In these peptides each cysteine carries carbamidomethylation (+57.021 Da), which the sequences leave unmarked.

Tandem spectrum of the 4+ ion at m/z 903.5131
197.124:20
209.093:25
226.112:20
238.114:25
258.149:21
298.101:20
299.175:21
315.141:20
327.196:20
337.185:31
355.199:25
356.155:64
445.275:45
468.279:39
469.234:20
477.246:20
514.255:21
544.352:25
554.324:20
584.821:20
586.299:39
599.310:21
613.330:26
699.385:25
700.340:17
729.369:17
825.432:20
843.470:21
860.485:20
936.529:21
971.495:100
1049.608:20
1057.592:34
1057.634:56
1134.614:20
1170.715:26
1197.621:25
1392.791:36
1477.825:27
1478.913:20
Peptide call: DRGSGLLGSQPQPVIPASVIPEELISQAQVVLQGK
Conf.: low
Measured neutral mass: 3610.023 Da
Ion assignments:
* 445.28 = y4
* 544.35 = y5 +V
* 1057.59 = y10
* 1170.72 = y11 +I
* 586.30 = b6
* 699.39 = b7 +L
* 971.50 = b10 +GSQ
* 825.43 = b9-H2O
* 477.25 = b10-H2O²⁺
* 299.18 = int AQV
* 355.20 = int PASV
* 469.23 = int IPEE

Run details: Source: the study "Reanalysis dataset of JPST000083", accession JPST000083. Sample from Homo sapiens. Experimental condition: strain: 414C2 induced pluripotent stem cell line; material: cells. Proteolysis was carried out with trypsin. The experiment used TripleTOF 5600 as its mass spectrometer.